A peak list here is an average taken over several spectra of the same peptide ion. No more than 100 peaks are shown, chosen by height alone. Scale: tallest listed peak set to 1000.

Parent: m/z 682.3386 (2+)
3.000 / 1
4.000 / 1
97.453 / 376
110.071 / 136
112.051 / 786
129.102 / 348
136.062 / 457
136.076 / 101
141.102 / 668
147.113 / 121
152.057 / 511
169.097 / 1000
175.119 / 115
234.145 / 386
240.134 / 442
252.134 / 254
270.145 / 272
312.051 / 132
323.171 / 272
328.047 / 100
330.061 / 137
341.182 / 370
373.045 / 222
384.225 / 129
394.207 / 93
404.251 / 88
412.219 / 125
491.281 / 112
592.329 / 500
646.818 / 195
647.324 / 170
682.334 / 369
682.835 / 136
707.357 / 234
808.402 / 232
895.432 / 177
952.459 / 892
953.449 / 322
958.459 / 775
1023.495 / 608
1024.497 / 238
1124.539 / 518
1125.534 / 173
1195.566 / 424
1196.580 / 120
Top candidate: APATAGSTN(deam)TSGISK, 0.99
Explained intensity: 72%
Protein match: Nickel/cobalt homeostasis protein RcnB (rcnB, P64534)
Residues: 22-36
Organism: Escherichia coli
Labelled peaks:
* 129.102 = y1-H2O+
* 141.102 = a2+
* 147.113 = y1+
* 169.097 = b2+
* 234.145 = y2+
* 240.134 = b3+
* 252.134 = internal-PAT-H2O
* 270.145 = internal-PAT
* 323.171 = b4-H2O+
* 341.182 = b4+
* 384.225 = a5+
* 394.207 = b5-H2O+
* 404.251 = y4+
* 412.219 = b5+
* 491.281 = y5+
* 592.329 = y6+
* 646.818 = y14++
* 647.324 = y14++ isotope
* 682.334 = precursor++
* 682.835 = precursor++ isotope
* 707.357 = y7+
* 808.402 = y8+
* 895.432 = y9+
* 952.459 = y10+
* 953.449 = y10+ isotope
* 1023.495 = y11+
* 1024.497 = y11+ isotope
* 1124.539 = y12+
* 1125.534 = y12+ isotope
* 1195.566 = y13+
* 1196.580 = y13+ isotope

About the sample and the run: Sample organism: Escherichia coli. MS2 fragmentation method: HCD.